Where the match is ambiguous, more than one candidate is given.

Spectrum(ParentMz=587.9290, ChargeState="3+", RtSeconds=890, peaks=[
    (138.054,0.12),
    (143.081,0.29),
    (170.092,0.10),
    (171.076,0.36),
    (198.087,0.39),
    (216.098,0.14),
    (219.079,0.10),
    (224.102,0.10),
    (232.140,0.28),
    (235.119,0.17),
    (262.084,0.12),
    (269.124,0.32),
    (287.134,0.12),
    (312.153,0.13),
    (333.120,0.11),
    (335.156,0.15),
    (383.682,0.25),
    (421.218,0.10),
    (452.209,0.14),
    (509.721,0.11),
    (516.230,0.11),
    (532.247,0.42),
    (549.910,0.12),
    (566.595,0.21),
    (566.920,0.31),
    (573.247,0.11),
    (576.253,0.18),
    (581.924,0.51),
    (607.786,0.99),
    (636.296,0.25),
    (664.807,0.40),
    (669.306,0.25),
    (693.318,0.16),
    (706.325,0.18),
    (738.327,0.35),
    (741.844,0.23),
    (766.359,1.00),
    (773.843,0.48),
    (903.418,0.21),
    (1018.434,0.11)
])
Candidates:
* (+57.02)-GTAM(+15.99)NPVDHPHGGGEGR (0.70)
* other (0.30)
Peak identities: [(198.087, "b2-H2O"), (216.098, "b2"), (219.079, "internal AM(+15.99)"), (232.140, "y2"), (235.119, "internal HP"), (262.084, "internal M(+15.99)N"), (269.124, "b3-H2O"), (287.134, "b3"), (312.153, "internal PVD"), (333.120, "internal AM(+15.99)N"), (335.156, "y7++"), (383.682, "y8++"), (452.209, "y9++"), (509.721, "y10++"), (516.230, "y15+++"), (532.247, "y6"), (549.910, "y16+++"), (566.595, "precursor-CH4SO+++"), (581.924, "precursor-H2O+++"), (607.786, "y12++"), (664.807, "y13++"), (669.306, "y7"), (706.325, "y14-CH4SO++"), (738.327, "y14++"), (741.844, "y15-CH4SO++"), (766.359, "y8"), (773.843, "y15++"), (903.418, "y9"), (1018.434, "y10")]

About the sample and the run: Sample conditions: method: data-dependent acquisition. Proteins were digested with trypsin. The peptide ions were fragmented by HCD.